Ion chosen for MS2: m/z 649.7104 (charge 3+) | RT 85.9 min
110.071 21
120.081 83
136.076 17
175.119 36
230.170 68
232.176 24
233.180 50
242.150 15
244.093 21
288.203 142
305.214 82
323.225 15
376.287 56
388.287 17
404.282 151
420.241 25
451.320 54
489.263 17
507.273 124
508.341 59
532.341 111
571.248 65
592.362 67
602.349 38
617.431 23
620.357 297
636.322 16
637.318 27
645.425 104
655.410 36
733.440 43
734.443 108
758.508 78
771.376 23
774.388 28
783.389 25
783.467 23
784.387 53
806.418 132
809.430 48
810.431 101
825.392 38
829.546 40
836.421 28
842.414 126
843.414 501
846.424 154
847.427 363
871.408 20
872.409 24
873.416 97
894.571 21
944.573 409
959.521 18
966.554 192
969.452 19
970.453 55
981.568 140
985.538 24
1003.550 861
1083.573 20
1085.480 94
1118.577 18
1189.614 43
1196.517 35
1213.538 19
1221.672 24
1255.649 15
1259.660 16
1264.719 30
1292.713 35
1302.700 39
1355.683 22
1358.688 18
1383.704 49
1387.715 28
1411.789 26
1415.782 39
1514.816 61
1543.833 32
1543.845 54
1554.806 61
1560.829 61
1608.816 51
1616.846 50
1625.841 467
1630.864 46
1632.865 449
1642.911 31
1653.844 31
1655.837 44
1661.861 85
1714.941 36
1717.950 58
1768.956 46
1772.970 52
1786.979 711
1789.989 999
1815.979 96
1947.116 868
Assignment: [TMTpro]-VQLLADPTGAFGK[TMTpro] + a sodium ion in place of a proton (+21.982 Da) (site open) [low, 40%]
Labelled peaks:
mz,ion
1947.116,precursor
966.554,b6
404.282,b1
981.568,y7
532.341,b2
645.425,b3
120.081,imm. F
305.214,whole tag
758.508,b4
508.341,y2
376.287,a1
1543.845,y12
451.320,y1
1189.614,y9
829.546,b5
1302.700,y10
1415.782,y11
655.410,y3
1292.713,b10
1264.719,a10
1221.672,b9
783.467,y5
617.431,a3
1118.577,y8

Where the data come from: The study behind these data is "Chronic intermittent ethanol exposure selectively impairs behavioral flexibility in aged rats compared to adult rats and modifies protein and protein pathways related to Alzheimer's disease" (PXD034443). Organism: Rattus norvegicus. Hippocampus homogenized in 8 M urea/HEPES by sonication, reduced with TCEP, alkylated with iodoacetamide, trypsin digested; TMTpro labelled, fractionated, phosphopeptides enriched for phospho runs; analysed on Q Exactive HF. Recorded for this sample: material: hippocampus; time: aged (70 weeks old at start); tmt mix: ethanol gavage and water gavage rats; fraction: 16. Enzymatic digestion was performed using trypsin. Mass spectrometer: Q Exactive HF.